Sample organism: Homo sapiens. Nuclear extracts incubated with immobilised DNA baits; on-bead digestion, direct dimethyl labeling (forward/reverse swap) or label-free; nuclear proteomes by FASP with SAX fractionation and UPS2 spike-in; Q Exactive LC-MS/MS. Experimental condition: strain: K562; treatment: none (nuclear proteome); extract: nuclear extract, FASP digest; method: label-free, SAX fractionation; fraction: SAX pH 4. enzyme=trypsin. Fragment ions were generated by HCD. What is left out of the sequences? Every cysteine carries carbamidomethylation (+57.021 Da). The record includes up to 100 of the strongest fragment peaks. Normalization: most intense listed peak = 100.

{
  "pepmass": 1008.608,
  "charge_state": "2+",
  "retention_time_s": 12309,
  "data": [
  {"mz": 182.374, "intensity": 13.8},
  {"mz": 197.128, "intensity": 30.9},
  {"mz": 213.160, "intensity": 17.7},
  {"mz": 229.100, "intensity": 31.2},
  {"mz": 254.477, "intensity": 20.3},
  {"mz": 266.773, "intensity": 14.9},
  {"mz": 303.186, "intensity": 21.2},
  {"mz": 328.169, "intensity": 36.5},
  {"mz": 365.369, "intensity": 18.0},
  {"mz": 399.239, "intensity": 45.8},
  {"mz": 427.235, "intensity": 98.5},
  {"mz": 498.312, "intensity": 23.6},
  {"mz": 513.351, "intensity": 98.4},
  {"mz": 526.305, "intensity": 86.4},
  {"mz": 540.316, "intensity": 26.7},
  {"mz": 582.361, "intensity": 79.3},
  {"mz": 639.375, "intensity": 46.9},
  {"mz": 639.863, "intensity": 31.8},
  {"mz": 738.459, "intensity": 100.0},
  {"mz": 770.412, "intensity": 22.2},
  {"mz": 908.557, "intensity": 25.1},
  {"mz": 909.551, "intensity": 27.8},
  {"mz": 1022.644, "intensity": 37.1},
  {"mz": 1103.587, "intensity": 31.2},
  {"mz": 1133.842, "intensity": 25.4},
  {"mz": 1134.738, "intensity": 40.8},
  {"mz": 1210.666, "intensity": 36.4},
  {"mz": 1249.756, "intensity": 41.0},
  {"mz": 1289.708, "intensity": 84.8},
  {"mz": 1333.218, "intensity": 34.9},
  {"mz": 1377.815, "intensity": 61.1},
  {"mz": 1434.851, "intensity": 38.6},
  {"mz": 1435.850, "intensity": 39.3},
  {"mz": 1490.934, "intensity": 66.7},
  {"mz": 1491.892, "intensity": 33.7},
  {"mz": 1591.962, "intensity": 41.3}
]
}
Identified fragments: 582.361 (y5); 738.459 (y6); 908.557 (y8); 1134.738 (y10); 1249.756 (y11); 1377.815 (y12); 197.128 (b2); 328.169 (b3); 427.235 (b4); 526.305 (b5); 1434.851 (b13); 399.239 (a4); 498.312 (a5); 213.160 (internal VL); 229.100 (internal PM); 1435.850 (b13 13C)
Sequences that fit:
1. VPMVVLQDILAVRPPQIK (confidence 0.99)
Modified residues: none; Chemical formula: C93H162N24O23S; Share of listed intensity explained: 52%; Residues the ladder does not order: V1-P2, A11-V12, P14-K18